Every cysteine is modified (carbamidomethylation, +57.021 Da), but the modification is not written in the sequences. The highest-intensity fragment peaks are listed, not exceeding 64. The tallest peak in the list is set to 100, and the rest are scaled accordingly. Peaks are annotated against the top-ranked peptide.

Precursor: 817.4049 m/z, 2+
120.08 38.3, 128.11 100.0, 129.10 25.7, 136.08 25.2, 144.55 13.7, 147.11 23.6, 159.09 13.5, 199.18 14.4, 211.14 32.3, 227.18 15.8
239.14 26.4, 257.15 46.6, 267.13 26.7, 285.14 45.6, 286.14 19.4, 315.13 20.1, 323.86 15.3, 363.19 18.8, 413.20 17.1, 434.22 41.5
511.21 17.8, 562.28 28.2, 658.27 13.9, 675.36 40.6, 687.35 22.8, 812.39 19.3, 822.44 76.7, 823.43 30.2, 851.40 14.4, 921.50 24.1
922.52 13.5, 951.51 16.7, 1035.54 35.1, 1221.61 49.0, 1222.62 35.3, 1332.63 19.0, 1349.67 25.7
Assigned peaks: {"147.11": "y1", "363.19": "y3", "434.22": "y4", "562.28": "y5", "675.36": "y6", "822.44": "y7", "921.50": "y8", "1035.54": "y9", "1221.61": "y11", "1349.67": "y12", "285.14": "b2", "413.20": "b3", "812.39": "b7", "129.10": "y1-H2O", "1332.63": "y12-NH3", "267.13": "b2-H2O", "128.11": "a1", "257.15": "a2", "315.13": "internal EQG", "120.08": "Imm-F"}
Peptide call: [+42.0106]-LEQGENVFLQATDK
Posterior probability: 65%
Observed mass: 1632.795 Da

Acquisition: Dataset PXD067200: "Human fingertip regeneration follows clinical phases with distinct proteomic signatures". The material is from Homo sapiens. Experimental condition: material: wound fluid; clinical group: fingertip amputation wound; treatment: silicone finger cap. Proteins were digested with trypsin. The mass spectrometer was Q Exactive HF.